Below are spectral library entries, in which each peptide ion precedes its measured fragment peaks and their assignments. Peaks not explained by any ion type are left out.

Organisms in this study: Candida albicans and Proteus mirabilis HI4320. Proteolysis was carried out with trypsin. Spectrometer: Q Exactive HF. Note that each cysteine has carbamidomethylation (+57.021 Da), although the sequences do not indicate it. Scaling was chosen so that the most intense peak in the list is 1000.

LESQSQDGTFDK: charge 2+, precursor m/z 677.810
120.081 / 96 imm(F)
129.102 / 365 y1-H2O
130.086 / 182 y1-NH3
147.113 / 361 y1
198.087 / 64 int. SQ-H2O
215.139 / 1000 a2
216.099 / 268 int. SQ
243.134 / 561 b2
244.131 / 109 y2-H2O
262.139 / 574 y2
274.101 / 63 int. DGT
303.128 / 62 int. SQS
312.154 / 47 b3-H2O
330.165 / 41 b3
331.124 / 41 int. SQD
409.208 / 267 y3
421.174 / 39 int. DGTF
510.256 / 95 y4
549.264 / 59 y5-H2O
567.278 / 415 y5
682.305 / 354 y6
793.336 / 141 y7-NH3
810.359 / 76 y7
879.379 / 54 y8-H2O
897.395 / 357 y8
1008.421 / 67 y9-NH3
1112.483 / 161 y10
Conf.: 99%